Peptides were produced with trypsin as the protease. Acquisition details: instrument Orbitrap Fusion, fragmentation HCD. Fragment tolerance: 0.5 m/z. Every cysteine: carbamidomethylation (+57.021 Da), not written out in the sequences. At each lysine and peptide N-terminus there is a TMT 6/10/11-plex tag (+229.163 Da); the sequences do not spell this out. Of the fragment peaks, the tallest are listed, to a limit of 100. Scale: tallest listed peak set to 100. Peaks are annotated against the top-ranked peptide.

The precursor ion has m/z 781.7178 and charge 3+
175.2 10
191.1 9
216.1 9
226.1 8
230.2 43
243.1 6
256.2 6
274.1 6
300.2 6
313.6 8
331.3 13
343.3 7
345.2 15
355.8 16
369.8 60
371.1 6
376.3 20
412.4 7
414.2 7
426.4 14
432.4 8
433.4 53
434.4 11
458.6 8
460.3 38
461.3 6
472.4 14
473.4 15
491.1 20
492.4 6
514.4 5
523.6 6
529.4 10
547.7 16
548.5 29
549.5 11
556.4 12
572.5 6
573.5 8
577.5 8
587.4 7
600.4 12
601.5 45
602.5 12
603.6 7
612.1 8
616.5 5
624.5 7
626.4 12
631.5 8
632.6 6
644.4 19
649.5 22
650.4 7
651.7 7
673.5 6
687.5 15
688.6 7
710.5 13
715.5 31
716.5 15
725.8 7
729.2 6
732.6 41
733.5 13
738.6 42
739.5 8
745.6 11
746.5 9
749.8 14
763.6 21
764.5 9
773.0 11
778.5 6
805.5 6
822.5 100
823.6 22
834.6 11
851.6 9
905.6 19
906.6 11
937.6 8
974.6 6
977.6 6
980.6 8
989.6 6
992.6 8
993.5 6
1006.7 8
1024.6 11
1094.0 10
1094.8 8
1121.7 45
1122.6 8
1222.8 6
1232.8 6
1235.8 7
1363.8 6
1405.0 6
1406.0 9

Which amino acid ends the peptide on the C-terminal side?
R, that is, arginine.

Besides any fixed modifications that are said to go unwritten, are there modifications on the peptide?
None.

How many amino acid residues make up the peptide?
A total of 18 residues.

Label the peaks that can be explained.
y1+ +R 175.2 | y5+ 624.5 | y7+ +PT 822.5 | y8+ +D 937.6 | y9+ +S 1024.6 | y10+ +P 1121.7 | y12+ +NQ 1363.8 | b1+ +L 343.3 | b2+ +E 472.4 | b3+ +E 601.5 | b4+ +H 738.6 | b4++ 369.8 | b5+ +L 851.6 | b5++ 426.4 | b6+ +E 980.6 | b6++ 491.1 | b8+ +NQ 1222.8 | b8++ 612.1 | y4-H2O+ 492.4 | y7-NH3+ 805.5 | a3+ 573.5 | a4+ 710.5 | b3+ M+1 602.5 | b4+ M+1 739.5 | y7+ M+1 823.6 | y10+ M+1 1122.6

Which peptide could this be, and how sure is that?
LEEHLENQPSDPTNTYAR (firm)